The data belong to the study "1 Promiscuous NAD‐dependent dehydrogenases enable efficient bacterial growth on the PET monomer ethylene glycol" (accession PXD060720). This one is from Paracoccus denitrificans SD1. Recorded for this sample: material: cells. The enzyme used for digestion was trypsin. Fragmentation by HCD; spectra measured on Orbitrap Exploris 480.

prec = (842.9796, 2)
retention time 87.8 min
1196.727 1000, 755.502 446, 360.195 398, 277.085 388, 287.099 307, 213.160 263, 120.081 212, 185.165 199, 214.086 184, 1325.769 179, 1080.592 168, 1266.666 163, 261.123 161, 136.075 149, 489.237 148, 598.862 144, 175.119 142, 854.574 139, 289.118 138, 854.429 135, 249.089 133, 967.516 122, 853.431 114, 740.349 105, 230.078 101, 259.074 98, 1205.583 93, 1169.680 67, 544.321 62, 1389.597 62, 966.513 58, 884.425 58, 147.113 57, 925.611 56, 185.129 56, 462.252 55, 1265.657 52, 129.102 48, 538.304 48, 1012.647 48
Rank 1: IVM[Oxidation]EPSSAVPLATILK - confident
Modified residues: oxidation on M3
Error: -2.0 ppm
Intensity explained: 58%
Organism: Paracoccus denitrificans
Order taken from the database: I1-V2, P5-S6, P10-L15
Peak annotations:
m/z 129.10: y1-H2O
m/z 147.11: y1
m/z 185.13: internal LA
m/z 185.17: a2
m/z 213.16: b2
m/z 249.09: internal M[Oxidation]E-CO
m/z 259.07: internal M[Oxidation]E-H2O
m/z 277.09: internal M[Oxidation]E
m/z 360.20: b3
m/z 489.24: b4
m/z 598.86: y12++
m/z 755.50: y7
m/z 854.57: y8
m/z 925.61: y9
m/z 1012.65: y10
m/z 1196.73: y12
m/z 1325.77: y13